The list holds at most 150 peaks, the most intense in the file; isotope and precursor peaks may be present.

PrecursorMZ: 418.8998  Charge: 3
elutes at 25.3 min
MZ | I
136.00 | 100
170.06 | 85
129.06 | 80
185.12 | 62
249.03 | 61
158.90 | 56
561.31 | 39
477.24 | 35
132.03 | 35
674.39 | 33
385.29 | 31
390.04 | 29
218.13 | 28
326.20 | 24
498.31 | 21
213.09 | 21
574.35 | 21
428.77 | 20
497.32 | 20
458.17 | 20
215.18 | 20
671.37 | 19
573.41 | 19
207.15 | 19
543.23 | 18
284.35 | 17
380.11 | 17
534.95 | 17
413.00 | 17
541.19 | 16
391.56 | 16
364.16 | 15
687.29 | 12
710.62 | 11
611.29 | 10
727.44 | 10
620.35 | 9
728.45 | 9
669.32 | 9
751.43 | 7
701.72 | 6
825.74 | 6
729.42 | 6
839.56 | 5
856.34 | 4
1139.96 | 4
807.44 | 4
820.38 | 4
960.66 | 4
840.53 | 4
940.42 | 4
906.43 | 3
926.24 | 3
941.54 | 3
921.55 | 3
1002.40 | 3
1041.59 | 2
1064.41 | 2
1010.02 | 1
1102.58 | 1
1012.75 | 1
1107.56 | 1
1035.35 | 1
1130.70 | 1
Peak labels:
m/z 129.06: y1-H2O
m/z 132.03: y2 2+
m/z 158.90: immonium W
m/z 364.16: y6 2+
m/z 390.04: y3 or b6 2+
m/z 413.00: precursor-H2O 3+
m/z 428.77: y7 2+
m/z 477.24: y4
m/z 497.32: b8 2+
m/z 534.95: y9 2+
m/z 573.41: y5-NH3
m/z 727.44: y6
m/z 839.56: y7-NH3
m/z 856.34: y7
Proposed peptides:
1) WVLEHISKDK: confident, 99%
Modifications: none
Chemical formula: C58H91N15O16
Share of listed intensity explained: 31%
Bonds covered: 5 of 9
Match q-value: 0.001
Source protein: Nuclease EXOG, mitochondrial (Exog, Q8C163)
Position in protein: 93-102
Taxon: Mus musculus
Neutral mass: 1253.678 Da
Residues the ladder does not order: V2-L3, H5-I6, S7-K8, D9-K10

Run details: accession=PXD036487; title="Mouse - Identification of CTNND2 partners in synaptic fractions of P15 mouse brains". The sample comes from Mus musculus. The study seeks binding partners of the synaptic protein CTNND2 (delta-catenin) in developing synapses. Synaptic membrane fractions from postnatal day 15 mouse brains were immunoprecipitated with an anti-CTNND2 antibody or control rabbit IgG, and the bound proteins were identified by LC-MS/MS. The sample: strain: Swiss; material: brain synaptic membrane fraction; time: postnatal day 15. The digestion used trypsin. Fragmentation was carried out by HCD, with Orbitrap Fusion as the instrument. Fragment m/z values are accurate only to about 0.5.